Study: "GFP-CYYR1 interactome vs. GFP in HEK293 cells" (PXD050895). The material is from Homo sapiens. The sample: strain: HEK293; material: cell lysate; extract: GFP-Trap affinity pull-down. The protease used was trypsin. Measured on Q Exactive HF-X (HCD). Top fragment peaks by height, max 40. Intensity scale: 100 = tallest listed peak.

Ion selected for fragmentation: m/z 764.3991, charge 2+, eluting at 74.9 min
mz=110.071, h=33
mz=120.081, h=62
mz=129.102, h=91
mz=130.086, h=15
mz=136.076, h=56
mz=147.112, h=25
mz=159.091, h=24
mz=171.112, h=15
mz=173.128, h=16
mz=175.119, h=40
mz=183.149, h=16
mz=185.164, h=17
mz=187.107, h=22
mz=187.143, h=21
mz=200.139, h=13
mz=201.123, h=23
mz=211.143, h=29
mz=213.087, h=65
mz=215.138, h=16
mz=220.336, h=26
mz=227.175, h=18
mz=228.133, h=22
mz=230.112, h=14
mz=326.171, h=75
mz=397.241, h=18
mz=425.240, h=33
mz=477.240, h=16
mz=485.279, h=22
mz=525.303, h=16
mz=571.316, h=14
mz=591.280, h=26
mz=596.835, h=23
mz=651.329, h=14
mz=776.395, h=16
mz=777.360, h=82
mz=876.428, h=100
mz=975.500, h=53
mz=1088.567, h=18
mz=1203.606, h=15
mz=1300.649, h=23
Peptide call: GGLPDLVVWNSQSR (0.99)
PTMs: none
Molecular formula: C67H106N20O21
Bond coverage: 9 of 13
From protein: Fanconi-associated nuclease 1 (FAN1, Q9Y2M0)
Protein positions: 956-969
Neutral mass: 1526.784 Da
Ions assigned: 175.119 = y1; 477.240 = y4; 591.280 = y5; 777.360 = y6; 876.428 = y7; 975.500 = y8; 1088.567 = y9; 1203.606 = y10; 1300.649 = y11; 228.133 = b3; 200.139 = a3; 326.171 = LPD internal; 425.240 = PDLV internal; 159.091 = imm(W)